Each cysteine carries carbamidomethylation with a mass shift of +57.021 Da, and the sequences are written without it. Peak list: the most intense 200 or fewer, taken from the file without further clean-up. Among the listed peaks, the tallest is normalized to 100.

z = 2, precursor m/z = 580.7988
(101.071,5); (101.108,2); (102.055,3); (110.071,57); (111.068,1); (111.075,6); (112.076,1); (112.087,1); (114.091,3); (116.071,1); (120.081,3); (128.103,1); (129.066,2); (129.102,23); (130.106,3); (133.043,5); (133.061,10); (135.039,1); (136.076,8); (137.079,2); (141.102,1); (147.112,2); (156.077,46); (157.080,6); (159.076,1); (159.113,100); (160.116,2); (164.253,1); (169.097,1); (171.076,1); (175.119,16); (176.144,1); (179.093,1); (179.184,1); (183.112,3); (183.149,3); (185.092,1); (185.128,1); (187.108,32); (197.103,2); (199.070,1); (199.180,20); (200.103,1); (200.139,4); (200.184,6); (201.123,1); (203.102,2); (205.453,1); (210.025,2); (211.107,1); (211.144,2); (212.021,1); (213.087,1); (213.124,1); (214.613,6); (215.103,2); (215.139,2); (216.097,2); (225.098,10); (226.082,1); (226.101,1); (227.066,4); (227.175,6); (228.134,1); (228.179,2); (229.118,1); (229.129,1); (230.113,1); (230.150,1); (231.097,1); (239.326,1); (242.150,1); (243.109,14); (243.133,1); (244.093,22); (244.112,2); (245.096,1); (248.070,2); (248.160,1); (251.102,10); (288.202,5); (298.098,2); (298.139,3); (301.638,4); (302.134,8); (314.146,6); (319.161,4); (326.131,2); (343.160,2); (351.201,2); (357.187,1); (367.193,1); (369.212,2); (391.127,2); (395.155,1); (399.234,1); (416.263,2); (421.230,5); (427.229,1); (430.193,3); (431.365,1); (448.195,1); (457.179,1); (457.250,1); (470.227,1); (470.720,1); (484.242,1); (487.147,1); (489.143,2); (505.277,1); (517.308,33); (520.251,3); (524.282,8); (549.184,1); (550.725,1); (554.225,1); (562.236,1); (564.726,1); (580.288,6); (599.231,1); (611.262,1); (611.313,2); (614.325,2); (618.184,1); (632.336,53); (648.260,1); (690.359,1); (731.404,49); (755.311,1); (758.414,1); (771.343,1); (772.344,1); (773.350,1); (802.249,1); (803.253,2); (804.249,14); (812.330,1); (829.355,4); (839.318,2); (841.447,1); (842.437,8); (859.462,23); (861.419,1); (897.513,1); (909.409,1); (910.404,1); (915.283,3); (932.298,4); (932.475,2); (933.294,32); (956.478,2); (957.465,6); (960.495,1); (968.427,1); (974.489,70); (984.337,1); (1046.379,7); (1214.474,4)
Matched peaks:
m/z 101.071: imm. Q
m/z 112.087: imm. R-NH3
m/z 159.113: a2
m/z 160.116: a2 M+1
m/z 169.097: b2-H2O
m/z 175.119: y1
m/z 187.108: b2
m/z 200.139: internal QV-CO
m/z 215.103: internal VD
m/z 216.097: internal DQ-CO
m/z 228.134: internal QV
m/z 230.113: internal TQ
m/z 242.150: internal QI
m/z 244.093: internal DQ
m/z 245.096: internal DQ M+1
m/z 288.202: y2
m/z 302.134: b3
m/z 343.160: internal VDQ
m/z 399.234: y3-NH3
m/z 416.263: y3
m/z 421.230: y7-H2O^2+
m/z 430.193: b4
m/z 517.308: y4
m/z 614.325: y5-H2O
m/z 632.336: y5
m/z 731.404: y6
m/z 841.447: y7-H2O
m/z 842.437: y7-NH3
m/z 859.462: y7
m/z 956.478: y8-H2O
m/z 957.465: y8-NH3
m/z 974.489: y8
Potential peptides:
1. SVDQVDTQIR 99%
Formula: C47H81N15O19
Theoretical neutral mass: 1159.5833 Da
Bonds covered: 8 of 9
Order taken from the database: S1-V2

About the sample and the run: The biological source of the sample is Xenopus laevis. Conditions of this sample: material: calvaria bone (frontoparietal); time: stage NF60 (metamorphic tadpole). The proteins had been digested by trypsin. Source instrument: Q Exactive HF-X. Processing: isotope clusters collapsed and converted to charge 1; other peaks left as measured.